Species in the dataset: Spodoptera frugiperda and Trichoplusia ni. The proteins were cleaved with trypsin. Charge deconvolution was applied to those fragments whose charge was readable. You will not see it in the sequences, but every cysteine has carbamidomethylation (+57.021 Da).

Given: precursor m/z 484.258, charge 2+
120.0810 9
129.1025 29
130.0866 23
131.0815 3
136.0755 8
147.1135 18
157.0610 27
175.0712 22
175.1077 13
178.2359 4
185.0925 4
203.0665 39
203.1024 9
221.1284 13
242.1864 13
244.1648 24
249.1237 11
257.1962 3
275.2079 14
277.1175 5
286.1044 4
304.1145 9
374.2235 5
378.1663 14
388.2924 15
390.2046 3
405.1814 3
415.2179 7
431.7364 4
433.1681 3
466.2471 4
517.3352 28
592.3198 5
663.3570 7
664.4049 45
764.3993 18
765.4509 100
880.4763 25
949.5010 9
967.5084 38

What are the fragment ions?
120.0810 [F immonium] | 129.1025 [y1-H2O] | 130.0866 [y1-NH3] | 147.1135 [y1] | 175.0712 [a2] | 203.0665 [b2] | 221.1284 [TF-CO internal] | 242.1864 [LK internal] | 249.1237 [TF internal] | 257.1962 [y2-H2O] | 275.2079 [y2] | 277.1175 [FE internal] | 286.1044 [b3-H2O] | 304.1145 [b3] | 374.2235 [y6-H2O^2] | 378.1663 [TFE internal] | 388.2924 [y3] | 390.2046 [FEL internal] | 431.7364 [y7-H2O^2] | 433.1681 [b4-H2O] | 517.3352 [y4] | 664.4049 [y5] | 765.4509 [y6] | 880.4763 [y7] | 967.5084 [p]

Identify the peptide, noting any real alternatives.
SDTFELKK
Confidence in the match: confident, 99%

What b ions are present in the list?
b2 and b3.

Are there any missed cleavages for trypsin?
1 found, after K7.

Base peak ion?
m/z 765.4509 is labelled y6, which refers to the last 6 residues (TFELKK), charge 1+.